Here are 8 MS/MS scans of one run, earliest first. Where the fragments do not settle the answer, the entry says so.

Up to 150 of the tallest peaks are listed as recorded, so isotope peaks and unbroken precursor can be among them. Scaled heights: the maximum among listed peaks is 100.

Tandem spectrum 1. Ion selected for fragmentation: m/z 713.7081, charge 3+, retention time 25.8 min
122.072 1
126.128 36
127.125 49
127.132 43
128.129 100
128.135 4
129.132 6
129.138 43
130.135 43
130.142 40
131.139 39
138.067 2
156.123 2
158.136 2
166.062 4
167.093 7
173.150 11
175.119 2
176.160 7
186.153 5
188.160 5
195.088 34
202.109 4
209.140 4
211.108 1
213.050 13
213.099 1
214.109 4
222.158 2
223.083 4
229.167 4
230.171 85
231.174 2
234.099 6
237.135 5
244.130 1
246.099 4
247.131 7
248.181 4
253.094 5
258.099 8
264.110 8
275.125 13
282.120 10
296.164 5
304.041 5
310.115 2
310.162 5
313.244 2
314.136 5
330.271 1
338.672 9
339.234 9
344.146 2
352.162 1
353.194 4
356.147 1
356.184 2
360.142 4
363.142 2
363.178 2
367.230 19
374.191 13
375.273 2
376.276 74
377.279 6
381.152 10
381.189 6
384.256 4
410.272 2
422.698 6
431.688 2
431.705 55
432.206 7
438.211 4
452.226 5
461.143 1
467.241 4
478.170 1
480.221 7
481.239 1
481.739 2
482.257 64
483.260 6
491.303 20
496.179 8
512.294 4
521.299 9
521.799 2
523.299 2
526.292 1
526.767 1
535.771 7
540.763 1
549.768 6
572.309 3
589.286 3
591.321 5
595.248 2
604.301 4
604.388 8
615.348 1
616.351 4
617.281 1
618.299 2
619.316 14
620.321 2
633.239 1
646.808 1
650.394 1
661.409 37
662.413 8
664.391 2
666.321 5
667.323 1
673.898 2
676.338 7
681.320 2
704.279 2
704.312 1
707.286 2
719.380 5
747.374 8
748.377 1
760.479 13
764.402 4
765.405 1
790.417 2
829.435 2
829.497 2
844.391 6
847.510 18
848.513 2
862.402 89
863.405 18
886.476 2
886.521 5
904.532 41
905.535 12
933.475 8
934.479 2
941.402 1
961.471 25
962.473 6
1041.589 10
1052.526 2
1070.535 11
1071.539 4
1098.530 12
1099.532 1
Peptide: [TMT6plex]-HDHGADVHHGSVGLDK[TMT6plex]
Chance of being right: 0.99
Fragment ions:
reporter ion 126.128
reporter ion 127.125
reporter ion 127.132
reporter ion 128.129
reporter ion 128.135
reporter ion 129.132
reporter ion 129.138
reporter ion 130.135
reporter ion 130.142
reporter ion 131.139
HG-CO internal 167.093
HG internal 195.088
VH-CO internal 209.140
tag ion 230.171
tag ion 13C 231.174
VH internal 237.135
GSV internal 244.130
HH-CO internal 247.131
DH internal 253.094
HGS-H2O internal 264.110
HH internal 275.125
HGS internal 282.120
DHG internal 310.115
b3²⁺ 310.162
b4²⁺ 338.672
a1 339.234
DVH internal 352.162
b1 367.230
b5²⁺ 374.191
y1 376.276
y1 13C 377.279
DHGA internal 381.152
HGSV internal 381.189
b6-H2O²⁺ 422.698
b6²⁺ 431.705
b6²⁺ 13C 432.206
b7²⁺ 481.239
b7²⁺ 13C 481.739
b2 482.257
b2 13C 483.260
y2 491.303
y8-H2O²⁺ 512.294
y8²⁺ 521.299
y8²⁺ 13C 521.799
b8-H2O²⁺ 540.763
b8²⁺ 549.768
a3 591.321
y3 604.388
b9²⁺ 618.299
b3 619.316
b3 13C 620.321
b10²⁺ 646.808
y4 661.409
y4 13C 662.413
b4 676.338
b11-H2O²⁺ 681.320
a5 719.380
b5 747.374
b5 13C 748.377
y5 760.479
y14²⁺ 829.435
y6-H2O 829.497
b6-H2O 844.391
y6 847.510
y6 13C 848.513
b6 862.402
b6 13C 863.405
y7-H2O 886.521
y7 904.532
y7 13C 905.535
a7 933.475
a7 13C 934.479
b7 961.471
b7 13C 962.473
y8 1041.589
a8 1070.535
a8 13C 1071.539
b8 1098.530
b8 13C 1099.532

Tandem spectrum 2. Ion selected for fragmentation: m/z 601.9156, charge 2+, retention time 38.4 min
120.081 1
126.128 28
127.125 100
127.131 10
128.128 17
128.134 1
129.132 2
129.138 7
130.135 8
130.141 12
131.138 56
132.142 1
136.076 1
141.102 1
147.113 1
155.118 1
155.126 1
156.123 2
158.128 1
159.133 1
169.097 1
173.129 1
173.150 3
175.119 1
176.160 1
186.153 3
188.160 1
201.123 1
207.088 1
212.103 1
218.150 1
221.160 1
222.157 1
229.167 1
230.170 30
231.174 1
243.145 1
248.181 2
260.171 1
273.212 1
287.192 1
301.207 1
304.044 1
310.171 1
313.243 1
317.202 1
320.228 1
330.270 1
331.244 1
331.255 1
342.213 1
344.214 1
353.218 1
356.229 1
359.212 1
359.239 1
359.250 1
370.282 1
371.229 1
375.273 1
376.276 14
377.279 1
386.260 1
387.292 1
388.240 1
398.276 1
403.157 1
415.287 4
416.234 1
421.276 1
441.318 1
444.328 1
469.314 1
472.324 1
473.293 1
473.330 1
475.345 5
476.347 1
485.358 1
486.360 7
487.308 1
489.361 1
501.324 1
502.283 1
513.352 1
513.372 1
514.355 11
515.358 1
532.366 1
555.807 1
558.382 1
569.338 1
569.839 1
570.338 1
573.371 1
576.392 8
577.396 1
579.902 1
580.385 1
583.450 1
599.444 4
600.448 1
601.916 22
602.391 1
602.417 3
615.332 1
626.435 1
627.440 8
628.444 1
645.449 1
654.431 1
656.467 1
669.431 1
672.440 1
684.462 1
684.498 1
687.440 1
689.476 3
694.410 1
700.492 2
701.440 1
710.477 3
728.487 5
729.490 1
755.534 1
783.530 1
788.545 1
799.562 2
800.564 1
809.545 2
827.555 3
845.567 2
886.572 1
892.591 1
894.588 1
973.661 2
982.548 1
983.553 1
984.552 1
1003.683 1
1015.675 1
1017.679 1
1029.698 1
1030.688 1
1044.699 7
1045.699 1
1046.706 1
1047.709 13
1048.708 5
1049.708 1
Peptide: K[TMT6plex]GVITVK[TMT6plex]
Chance of being right: 0.70
Other possibilities: [TMT6plex]-KGVITVK[TMT6plex] [0.20]
These differ only in where the modification sits.
Fragment ions (best match):
reporter ion 126.128
reporter ion 127.125
reporter ion 127.131
reporter ion 128.128
reporter ion 128.134
reporter ion 129.132
reporter ion 129.138
reporter ion 130.135
reporter ion 130.141
reporter ion 131.138
reporter ion 13C 132.142
TV-CO internal 173.129
TV internal 201.123
tag ion 230.170
tag ion 13C 231.174
a1 330.270
y1-NH3 359.250
GVIT internal 371.229
y1 376.276
y1 13C 377.279
y5-NH3²⁺ 386.260
a2 387.292
b2 415.287
y2 475.345
y2 13C 476.347
a3 486.360
b3 514.355
b3 13C 515.358
y3-H2O 558.382
y3 576.392
y3 13C 577.396
a4 599.444
a4 13C 600.448
p²⁺ 601.916
p²⁺ 13C 602.417
b4 627.440
b4 13C 628.444
y4 689.476
a5 700.492
b5-H2O 710.477
b5 728.487
b5 13C 729.490
y5 788.545
a6 799.562
a6 13C 800.564
b6-H2O 809.545
b6 827.555
y6 845.567

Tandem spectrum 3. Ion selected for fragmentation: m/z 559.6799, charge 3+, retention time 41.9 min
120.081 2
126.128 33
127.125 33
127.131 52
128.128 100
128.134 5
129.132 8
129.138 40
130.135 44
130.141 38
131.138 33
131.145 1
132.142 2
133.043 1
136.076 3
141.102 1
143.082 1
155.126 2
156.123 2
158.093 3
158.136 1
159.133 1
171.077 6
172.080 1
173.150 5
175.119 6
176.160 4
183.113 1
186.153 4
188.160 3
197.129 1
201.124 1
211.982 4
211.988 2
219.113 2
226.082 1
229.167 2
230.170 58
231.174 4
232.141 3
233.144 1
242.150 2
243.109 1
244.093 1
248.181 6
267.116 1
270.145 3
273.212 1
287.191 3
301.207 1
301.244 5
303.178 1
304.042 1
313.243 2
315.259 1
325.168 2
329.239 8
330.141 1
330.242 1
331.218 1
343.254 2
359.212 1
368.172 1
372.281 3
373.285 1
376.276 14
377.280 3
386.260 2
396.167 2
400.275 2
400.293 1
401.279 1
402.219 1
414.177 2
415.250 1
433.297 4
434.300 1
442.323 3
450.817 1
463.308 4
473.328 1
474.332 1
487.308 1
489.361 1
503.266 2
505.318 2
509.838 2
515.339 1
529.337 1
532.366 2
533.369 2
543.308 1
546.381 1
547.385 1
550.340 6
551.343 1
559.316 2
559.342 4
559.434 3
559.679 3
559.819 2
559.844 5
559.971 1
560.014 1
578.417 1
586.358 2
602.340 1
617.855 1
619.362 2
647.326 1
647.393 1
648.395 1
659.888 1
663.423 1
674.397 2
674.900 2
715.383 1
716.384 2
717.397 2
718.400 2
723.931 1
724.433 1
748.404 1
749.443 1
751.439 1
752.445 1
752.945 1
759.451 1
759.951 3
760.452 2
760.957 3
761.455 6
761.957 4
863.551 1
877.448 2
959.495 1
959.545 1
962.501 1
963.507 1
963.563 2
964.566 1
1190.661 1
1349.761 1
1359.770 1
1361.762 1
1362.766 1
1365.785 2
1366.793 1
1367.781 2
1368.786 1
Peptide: [TMT6plex]-VLK[TMT6plex]EENEK[TMT6plex] at M+1
Chance of being right: 0.99
Fragment ions:
reporter ion 126.128
reporter ion 127.125
reporter ion 127.131
reporter ion 128.128
reporter ion 128.134
reporter ion 129.132
reporter ion 129.138
reporter ion 130.135
reporter ion 130.141
reporter ion 131.138
reporter ion 131.145
reporter ion 13C 132.142
tag ion 230.170
tag ion 13C 231.174
a1 301.244
b1 329.239
b1 13C 330.242
y1 376.276
y1 13C 377.280
b3²⁺ 400.293
b2 442.323
y2-H2O 487.308
y2 505.318
b5²⁺ 529.337
p³⁺ 559.342
p³⁺ 13C 559.679
b6²⁺ 586.358
y3-NH3 602.340
y6²⁺ 617.855
y3 619.362
y7²⁺ 674.397
y7²⁺ 13C 674.900
y4 748.404
y5 877.448

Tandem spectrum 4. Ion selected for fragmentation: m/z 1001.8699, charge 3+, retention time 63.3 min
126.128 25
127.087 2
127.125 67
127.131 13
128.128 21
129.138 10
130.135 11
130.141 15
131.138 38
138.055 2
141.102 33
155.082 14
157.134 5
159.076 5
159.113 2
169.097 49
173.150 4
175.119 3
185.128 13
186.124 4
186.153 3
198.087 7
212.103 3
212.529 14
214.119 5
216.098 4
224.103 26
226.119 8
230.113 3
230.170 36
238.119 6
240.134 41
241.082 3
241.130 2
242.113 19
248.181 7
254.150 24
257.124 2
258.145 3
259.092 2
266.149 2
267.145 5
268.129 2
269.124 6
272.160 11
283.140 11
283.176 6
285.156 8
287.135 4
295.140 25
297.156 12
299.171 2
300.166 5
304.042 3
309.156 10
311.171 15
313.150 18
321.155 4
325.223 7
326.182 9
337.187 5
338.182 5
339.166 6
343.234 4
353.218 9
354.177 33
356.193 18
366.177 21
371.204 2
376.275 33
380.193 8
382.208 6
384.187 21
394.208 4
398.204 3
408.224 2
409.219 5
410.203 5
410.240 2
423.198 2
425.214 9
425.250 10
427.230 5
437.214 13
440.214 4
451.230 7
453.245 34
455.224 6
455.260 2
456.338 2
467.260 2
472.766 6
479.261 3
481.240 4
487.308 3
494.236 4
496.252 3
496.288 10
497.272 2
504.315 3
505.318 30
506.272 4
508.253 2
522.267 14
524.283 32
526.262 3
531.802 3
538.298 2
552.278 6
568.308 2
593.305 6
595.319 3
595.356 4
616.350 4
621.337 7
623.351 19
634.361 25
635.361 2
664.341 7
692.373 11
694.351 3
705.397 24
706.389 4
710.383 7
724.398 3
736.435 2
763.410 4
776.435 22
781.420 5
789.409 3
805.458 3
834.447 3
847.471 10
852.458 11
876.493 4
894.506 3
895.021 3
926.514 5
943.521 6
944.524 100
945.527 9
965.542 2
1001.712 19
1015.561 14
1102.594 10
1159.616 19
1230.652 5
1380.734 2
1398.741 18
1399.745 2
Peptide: LASVPAGGAVAVSAAPGSAAPAAGSAPAAAEEK[TMT6plex]
Chance of being right: 0.90
Fragment ions:
reporter ion 126.128
reporter ion 127.125
reporter ion 127.131
reporter ion 128.128
reporter ion 129.138
reporter ion 130.135
reporter ion 130.141
reporter ion 131.138
a2 157.134
b2 185.128
GSA-H2O internal 198.087
SAA-H2O internal 212.103
AAA internal 214.119
GSA internal 216.098
PGS-H2O internal 224.103
PAG internal 226.119
SAA internal 230.113
tag ion 230.170
AAP internal 240.134
PGS internal 242.113
b3-H2O 254.150
AGGA internal 257.124
ASV internal 258.145
b3 272.160
PAGG internal 283.140
GGAV internal 285.156
GSAA internal 287.135
AAPG internal 297.156
GAVA internal 299.171
AAPA internal 311.171
APGS internal 313.150
b4-H2O 353.218
PAGGA internal 354.177
y1 376.275
PGSAA internal 384.187
PAAAE internal 440.214
PAGGAV internal 453.245
PAAGSA internal 455.224
y7²⁺ 472.766
PGSAAP internal 481.240
y2-H2O 487.308
y2 505.318
y3-H2O 616.350
y3 634.361
y3 13C 635.361
y4 705.397
b9-H2O 706.389
b9 724.398
y5 776.435
b10-H2O 805.458
y6 847.471
b11-H2O 876.493
b11 894.506
y7-H2O 926.514
y7 944.524
y7 13C 945.527
y8 1015.561
y9 1102.594
y10 1159.616
y11 1230.652
y13-H2O 1380.734
y13 1398.741
y13 13C 1399.745

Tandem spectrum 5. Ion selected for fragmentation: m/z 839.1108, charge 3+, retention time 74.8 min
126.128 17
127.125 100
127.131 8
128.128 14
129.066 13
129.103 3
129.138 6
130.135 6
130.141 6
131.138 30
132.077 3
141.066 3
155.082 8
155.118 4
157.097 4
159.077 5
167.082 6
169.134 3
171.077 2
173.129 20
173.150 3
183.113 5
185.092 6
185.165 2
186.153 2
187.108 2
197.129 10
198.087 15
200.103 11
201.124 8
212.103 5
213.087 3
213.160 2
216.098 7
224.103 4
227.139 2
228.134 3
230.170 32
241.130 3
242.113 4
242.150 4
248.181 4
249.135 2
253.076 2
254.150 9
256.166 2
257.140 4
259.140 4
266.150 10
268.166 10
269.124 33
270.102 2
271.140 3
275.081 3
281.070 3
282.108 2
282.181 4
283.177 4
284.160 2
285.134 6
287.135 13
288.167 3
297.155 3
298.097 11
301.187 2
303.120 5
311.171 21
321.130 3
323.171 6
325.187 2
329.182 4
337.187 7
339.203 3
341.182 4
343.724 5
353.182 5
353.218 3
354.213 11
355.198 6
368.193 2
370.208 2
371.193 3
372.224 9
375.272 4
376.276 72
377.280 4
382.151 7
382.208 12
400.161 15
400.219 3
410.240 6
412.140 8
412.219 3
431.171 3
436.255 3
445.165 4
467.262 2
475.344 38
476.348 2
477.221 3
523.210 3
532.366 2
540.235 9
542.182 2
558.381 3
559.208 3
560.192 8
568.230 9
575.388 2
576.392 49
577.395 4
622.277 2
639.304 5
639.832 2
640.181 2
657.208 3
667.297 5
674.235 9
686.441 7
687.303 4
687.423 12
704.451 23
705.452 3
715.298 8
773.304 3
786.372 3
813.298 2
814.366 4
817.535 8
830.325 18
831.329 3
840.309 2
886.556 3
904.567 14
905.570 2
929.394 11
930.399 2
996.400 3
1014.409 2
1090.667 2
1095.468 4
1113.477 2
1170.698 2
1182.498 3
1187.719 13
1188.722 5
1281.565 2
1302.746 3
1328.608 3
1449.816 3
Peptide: AGASIVGVNC[Carbamidomethyl]HFDPSVSLQTVK[TMT6plex]
Chance of being right: 0.99
Fragment ions:
reporter ion 126.128
reporter ion 127.125
reporter ion 127.131
reporter ion 128.128
reporter ion 129.138
reporter ion 130.135
reporter ion 130.141
reporter ion 131.138
GAS-H2O internal 198.087
b3 200.103
GAS internal 216.098
tag ion 230.170
VGV internal 256.166
a4 259.140
PSV-H2O internal 266.150
b4-H2O 269.124
GVN internal 271.140
PSV internal 284.160
b4 287.135
SLQ-H2O internal 311.171
SLQ internal 329.182
y4-H2O²⁺ 343.724
VGVN internal 370.208
PSVS internal 371.193
a5 372.224
y1 376.276
y1 13C 377.280
b5-H2O 382.208
HFD internal 400.161
b5 400.219
NC[Carbamidomethyl]H internal 412.140
GVNC[Carbamidomethyl] internal 431.171
C[Carbamidomethyl]HF internal 445.165
y2 475.344
y2 13C 476.348
y3-H2O 558.381
NC[Carbamidomethyl]HF internal 559.208
C[Carbamidomethyl]HFD internal 560.192
y3 576.392
y3 13C 577.395
y4-H2O 686.441
y4-NH3 687.423
y4 704.451
y4 13C 705.452
y5 817.535
y6-H2O 886.556
y6 904.567
y6 13C 905.570
y8 1090.667
y9-NH3 1170.698
y9 1187.719
y9 13C 1188.722
y10 1302.746
b13 1328.608
y11 1449.816

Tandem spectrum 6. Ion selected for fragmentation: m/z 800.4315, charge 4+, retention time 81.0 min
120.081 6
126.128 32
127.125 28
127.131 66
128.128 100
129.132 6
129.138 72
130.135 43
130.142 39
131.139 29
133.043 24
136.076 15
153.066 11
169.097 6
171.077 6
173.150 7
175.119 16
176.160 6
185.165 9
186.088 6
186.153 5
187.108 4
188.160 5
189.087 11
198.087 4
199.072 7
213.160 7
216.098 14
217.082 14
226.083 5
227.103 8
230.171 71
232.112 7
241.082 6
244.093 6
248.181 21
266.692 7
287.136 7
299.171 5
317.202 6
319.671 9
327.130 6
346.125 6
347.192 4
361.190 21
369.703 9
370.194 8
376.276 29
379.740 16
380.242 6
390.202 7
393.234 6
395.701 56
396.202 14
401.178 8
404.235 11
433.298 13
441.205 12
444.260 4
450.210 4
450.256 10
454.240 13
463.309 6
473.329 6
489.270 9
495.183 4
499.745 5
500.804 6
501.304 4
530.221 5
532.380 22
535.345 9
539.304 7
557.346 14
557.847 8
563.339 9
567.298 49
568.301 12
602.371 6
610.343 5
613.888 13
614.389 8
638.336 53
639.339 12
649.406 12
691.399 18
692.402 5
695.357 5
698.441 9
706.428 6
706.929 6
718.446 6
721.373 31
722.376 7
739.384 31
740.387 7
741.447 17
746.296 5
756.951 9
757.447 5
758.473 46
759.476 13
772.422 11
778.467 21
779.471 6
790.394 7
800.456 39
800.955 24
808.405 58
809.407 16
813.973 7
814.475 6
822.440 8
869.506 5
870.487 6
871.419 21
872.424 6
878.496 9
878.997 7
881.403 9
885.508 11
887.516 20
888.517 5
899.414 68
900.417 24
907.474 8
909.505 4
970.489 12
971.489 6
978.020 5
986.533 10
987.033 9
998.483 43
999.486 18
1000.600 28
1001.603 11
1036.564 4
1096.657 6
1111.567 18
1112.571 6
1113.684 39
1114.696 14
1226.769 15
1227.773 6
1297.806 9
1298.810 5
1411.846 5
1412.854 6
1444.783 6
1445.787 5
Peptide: [TMT6plex]-SM[Oxidation]LSGSVLSQSSLEVENLEGSRAK[TMT6plex]GR at M+3
Chance of being right: 0.35
Other possibilities: [TMT6plex]-SM[Oxidation]LSGSVLSQSSLEVEN[Deamidated]LEGSRAK[TMT6plex]GR at M+2 [0.20]; [TMT6plex]-SM[Oxidation]LSGSVLSQ[Deamidated]SSLEVENLEGSRAK[TMT6plex]GR at M+2 [0.05]
The 1 Da shift has two readings: isotope or deamidation.
Fragment ions (best match):
reporter ion 126.128
reporter ion 127.125
reporter ion 127.131
reporter ion 128.128
reporter ion 129.132
reporter ion 129.138
reporter ion 130.135
reporter ion 130.142
reporter ion 131.139
y1 175.119
tag ion 230.171
b1 317.202
b5 721.373
b5 13C 722.376
b6-H2O 790.394
b6 808.405
b6 13C 809.407
b7 907.474

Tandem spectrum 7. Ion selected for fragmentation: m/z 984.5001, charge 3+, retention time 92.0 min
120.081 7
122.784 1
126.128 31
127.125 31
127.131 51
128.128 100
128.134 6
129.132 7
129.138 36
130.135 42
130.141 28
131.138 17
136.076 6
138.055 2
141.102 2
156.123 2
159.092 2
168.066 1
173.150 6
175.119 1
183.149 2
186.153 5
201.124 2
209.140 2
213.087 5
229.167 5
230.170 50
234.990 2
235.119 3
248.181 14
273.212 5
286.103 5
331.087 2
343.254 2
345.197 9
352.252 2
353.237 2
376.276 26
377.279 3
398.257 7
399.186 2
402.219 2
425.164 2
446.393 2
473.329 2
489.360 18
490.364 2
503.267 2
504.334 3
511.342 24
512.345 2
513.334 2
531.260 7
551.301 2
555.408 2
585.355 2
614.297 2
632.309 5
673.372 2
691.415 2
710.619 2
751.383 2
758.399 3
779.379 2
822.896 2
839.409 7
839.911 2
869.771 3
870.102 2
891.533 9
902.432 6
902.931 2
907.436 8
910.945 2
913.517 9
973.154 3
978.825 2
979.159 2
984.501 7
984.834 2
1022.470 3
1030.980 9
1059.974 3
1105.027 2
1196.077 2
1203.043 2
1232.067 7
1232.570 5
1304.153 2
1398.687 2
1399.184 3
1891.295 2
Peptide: [TMT6plex]-DGETFQLMGLYGREPDLSSDIK[TMT6plex] with a sodium ion in place of a proton (+21.982 Da); the site is not settled
Chance of being right: 0.40
Fragment ions:
immonium F 120.081
reporter ion 126.128
reporter ion 127.125
reporter ion 127.131
reporter ion 128.128
reporter ion 128.134
reporter ion 129.132
reporter ion 129.138
reporter ion 130.135
reporter ion 130.141
reporter ion 131.138
immonium Y 136.076
tag ion 230.170
b1 345.197
y1 376.276
y1 13C 377.279
b2 402.219
y2 489.360
y2 13C 490.364
a3 503.267
b3 531.260
b4-H2O 614.297
b4 632.309
y4 691.415
a5 751.383
b5 779.379
y21³⁺ 869.771
y21³⁺ 13C 870.102
y6 891.533
b6 907.436
p-NH3³⁺ 978.825
p-NH3³⁺ 13C 979.159
p³⁺ 984.501
p³⁺ 13C 984.834
b16-NH3²⁺ 1022.470
b16²⁺ 1030.980
b20²⁺ 1232.067
b20²⁺ 13C 1232.570
y21²⁺ 1304.153

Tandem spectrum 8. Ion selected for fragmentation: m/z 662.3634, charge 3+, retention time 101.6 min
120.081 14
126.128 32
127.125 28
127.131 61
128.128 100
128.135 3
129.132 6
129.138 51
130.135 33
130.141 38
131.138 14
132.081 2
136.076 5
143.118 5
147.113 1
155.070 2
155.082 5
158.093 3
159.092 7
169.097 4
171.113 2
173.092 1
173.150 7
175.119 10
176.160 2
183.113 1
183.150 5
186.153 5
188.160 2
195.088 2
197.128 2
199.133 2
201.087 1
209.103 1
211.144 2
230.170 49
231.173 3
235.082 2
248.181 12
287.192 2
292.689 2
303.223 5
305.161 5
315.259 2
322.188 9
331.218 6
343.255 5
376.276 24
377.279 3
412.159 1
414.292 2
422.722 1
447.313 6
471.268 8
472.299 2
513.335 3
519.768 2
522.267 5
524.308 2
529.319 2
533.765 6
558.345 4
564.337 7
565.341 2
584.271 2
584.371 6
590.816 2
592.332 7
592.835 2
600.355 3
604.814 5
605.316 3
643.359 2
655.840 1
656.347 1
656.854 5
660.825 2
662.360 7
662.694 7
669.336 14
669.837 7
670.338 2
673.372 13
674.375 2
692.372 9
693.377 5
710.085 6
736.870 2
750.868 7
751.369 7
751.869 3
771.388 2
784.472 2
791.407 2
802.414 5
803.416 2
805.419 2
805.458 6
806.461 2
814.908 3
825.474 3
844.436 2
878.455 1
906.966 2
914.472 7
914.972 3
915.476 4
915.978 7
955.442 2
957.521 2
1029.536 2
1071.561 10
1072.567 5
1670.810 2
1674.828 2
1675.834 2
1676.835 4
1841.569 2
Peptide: [TMT6plex]-TLNDELEIIEGMK[TMT6plex] + a sodium ion in place of a proton (+21.982 Da) (site open)
Chance of being right: 0.90
Fragment ions:
reporter ion 126.128
reporter ion 127.125
reporter ion 127.131
reporter ion 128.128
reporter ion 128.135
reporter ion 129.132
reporter ion 129.138
reporter ion 130.135
reporter ion 130.141
reporter ion 131.138
tag ion 230.170
tag ion 13C 231.173
a1 303.223
b1 331.218
y1 376.276
y1 13C 377.279
y6²⁺ 471.268
b3 558.345
y3 564.337
y3 13C 565.341
y8²⁺ 592.332
y8²⁺ 13C 592.835
y9²⁺ 656.854
p³⁺ 662.360
p³⁺ 13C 662.694
b4 673.372
b4 13C 674.375
y11²⁺ 771.388
b5 802.414
b5 13C 803.416

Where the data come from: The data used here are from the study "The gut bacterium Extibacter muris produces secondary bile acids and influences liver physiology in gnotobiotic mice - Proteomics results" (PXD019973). The biological source of the sample is Mus musculus. Liver lysed in urea/CHAPS buffer, desalted, TMT-10-plex labelled; nano-UPLC (C18, 150 min gradient) on Q Exactive HF; search against mouse UniProt in ProteomeDiscoverer 2.2. Experimental condition: material: liver. The sample was digested using trypsin. Acquired on Q Exactive HF.